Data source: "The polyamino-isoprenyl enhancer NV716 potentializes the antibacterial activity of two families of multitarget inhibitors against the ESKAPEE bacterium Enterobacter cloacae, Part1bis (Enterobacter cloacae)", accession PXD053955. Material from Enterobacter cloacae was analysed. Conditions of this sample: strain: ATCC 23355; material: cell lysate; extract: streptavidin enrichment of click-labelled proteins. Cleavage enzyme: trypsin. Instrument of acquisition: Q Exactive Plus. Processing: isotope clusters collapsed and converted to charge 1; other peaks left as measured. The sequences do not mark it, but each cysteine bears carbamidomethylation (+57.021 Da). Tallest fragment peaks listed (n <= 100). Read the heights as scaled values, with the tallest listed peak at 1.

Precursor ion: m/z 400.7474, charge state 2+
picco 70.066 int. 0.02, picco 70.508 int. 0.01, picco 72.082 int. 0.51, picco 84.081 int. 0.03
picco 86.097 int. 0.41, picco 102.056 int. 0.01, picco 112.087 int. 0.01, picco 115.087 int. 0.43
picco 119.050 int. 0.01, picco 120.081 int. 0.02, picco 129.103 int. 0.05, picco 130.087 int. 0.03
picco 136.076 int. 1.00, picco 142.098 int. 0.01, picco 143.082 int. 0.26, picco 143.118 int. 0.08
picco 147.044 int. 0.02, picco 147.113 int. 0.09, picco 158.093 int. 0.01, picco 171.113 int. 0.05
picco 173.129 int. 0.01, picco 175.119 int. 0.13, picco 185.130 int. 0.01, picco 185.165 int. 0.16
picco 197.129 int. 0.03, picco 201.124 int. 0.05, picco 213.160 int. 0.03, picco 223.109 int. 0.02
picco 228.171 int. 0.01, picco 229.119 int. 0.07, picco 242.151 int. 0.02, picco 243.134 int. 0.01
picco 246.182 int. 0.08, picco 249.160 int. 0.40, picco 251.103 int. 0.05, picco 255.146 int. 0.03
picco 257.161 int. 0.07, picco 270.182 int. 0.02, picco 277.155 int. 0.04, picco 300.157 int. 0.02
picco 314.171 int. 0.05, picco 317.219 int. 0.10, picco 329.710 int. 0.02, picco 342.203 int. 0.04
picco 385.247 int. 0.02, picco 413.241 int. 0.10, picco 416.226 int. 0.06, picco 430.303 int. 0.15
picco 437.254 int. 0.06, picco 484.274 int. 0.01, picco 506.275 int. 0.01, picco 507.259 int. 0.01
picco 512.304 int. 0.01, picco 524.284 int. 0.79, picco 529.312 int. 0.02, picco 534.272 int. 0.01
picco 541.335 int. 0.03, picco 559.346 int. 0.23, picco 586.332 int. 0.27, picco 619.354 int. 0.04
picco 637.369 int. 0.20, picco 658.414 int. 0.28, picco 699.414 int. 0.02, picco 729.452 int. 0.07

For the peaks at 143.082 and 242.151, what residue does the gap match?
Gap 99.069: valine (V), residue mass 99.068.

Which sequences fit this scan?
AAVELAVK
Match confidence: 99%

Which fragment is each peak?
72.082,imm V
84.081,imm K-17
86.097,imm L/I
102.056,imm E
115.087,a2
129.103,y1-18
130.087,y1-17
143.082,b2
147.113,y1
228.171,y2-18
242.151,b3
246.182,y2
300.157,int(AVE)
314.171,int(ELA)
317.219,y3
329.710,y6^2
342.203,int(VEL)
413.241,int(AVEL)
430.303,y4
484.274,b5
541.335,y5-18
559.346,y5
658.414,y6
729.452,y7